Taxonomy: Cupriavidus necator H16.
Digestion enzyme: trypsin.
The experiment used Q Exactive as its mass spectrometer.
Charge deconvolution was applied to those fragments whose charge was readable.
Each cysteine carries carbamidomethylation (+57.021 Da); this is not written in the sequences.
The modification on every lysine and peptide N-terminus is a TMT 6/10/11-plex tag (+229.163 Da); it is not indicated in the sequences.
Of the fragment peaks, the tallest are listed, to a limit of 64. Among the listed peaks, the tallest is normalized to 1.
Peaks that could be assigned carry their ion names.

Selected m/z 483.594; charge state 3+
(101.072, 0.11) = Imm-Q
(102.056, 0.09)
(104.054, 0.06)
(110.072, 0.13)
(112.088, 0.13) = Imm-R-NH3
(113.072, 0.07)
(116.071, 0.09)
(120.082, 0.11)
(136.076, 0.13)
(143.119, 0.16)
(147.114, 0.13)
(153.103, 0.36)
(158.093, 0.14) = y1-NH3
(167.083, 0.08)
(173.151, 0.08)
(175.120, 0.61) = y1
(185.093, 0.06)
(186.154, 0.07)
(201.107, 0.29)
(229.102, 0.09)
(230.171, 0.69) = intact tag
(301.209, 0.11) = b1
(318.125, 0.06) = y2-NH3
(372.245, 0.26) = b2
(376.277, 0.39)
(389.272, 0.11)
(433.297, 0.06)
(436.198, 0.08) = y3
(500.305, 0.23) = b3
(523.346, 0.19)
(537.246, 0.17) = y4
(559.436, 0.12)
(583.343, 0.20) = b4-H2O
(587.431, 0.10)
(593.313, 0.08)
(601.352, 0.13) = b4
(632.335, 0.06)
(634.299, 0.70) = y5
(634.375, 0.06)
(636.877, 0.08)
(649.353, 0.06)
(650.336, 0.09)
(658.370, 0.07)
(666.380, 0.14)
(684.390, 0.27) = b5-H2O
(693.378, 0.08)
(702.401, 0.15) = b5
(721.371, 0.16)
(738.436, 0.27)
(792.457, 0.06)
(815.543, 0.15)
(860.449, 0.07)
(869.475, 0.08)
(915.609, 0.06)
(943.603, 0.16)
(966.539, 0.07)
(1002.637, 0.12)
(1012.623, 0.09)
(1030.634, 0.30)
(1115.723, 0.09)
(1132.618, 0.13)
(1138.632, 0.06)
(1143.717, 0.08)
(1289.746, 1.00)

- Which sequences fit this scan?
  {"AAQTTLPTTCR": "99%"}

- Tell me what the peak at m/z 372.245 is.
  m/z 372.245 corresponds to b2, i.e. the first 2 residues (AA), charge 1+.

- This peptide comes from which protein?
  ABC-type transporter, periplasmic component: HAAT family (H16_A1043, Q0KCT6), residues 404 to 414.

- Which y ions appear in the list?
  y1, y3, y4 and y5.

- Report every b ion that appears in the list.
  b1, b2, b3, b4 and b5.